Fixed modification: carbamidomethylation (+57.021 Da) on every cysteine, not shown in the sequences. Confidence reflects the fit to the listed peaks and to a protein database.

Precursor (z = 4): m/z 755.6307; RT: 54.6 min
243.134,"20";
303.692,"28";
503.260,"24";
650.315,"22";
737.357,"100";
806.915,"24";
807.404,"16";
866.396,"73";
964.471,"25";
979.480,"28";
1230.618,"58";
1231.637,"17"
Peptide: LLLSGHSHQAWPDVAEEGLLESFADAAR (good)
Chemical formula: C134H203N37O43; Precursor mass error: +3.4 ppm; Matched intensity: 86%; Bond coverage: 8 of 27; Species: Amycolatopsis mediterranei; Residues whose order the peaks leave open: L1-W11, P12-A15, E16-G18, A24-R28
Annotated peaks: {"y5": 503.260, "y6": 650.315, "y7": 737.357, "y8": 866.396, "y9": 979.480, "b11": 1230.618, "b15++": 806.915, "b18++": 964.471, "internal-LE": 243.134}

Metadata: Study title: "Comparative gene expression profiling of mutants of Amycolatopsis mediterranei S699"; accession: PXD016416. The sample under study is from Amycolatopsis mediterranei S699. Sample conditions: material: cells. Proteins were subjected to digestion with trypsin. Data acquired on Q Exactive.